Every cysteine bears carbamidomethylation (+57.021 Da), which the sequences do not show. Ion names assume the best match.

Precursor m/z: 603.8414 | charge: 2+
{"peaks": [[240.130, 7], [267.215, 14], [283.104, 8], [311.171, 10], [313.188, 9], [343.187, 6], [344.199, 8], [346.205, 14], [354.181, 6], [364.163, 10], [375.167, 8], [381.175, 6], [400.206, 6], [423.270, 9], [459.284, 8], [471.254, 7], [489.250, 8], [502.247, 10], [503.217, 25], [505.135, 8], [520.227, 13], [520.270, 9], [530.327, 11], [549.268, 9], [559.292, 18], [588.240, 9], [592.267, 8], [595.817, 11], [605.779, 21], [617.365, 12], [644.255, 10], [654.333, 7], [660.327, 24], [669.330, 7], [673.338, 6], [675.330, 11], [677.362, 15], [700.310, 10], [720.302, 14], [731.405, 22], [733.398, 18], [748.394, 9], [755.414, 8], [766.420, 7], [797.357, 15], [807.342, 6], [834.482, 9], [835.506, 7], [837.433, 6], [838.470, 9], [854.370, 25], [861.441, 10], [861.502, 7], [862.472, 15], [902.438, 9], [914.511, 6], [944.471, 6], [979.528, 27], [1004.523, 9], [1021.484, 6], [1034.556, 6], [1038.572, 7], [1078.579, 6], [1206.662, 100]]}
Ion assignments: 346.205 y3 +AQK | 459.284 y4 +L | 530.327 y5 +A | 617.365 y6 +S | 731.405 y7 +N | 979.528 y9 +TF | 1078.579 y10 +V | 677.362 b6 | 748.394 b7 +A | 861.441 y8-NH3 | 660.327 b6-NH3 | 914.511 b9-H2O | 313.188 int(LAQ)
Proposed sequence: KVTFNSALAQK
Posterior probability: 99%
Theoretical neutral mass: 1205.6768 Da
Precursor mass error: -7.1 ppm
Backbone bonds with an ion: 7 of 10
Source protein: Integral membrane protein 2B (Itm2b, O89051)
Protein positions: 3-13
Protein's organism: Mus musculus
Observed mass: 1205.668 Da
Order not shown by the fragments: T3-F4, A9-K11

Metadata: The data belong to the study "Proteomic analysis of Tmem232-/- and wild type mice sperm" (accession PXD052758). Organism(s): Mus musculus. Enzyme: trypsin. The spectra were recorded on timsTOF Pro. Where isotope peaks gave a fragment's charge, it was converted to its singly charged m/z.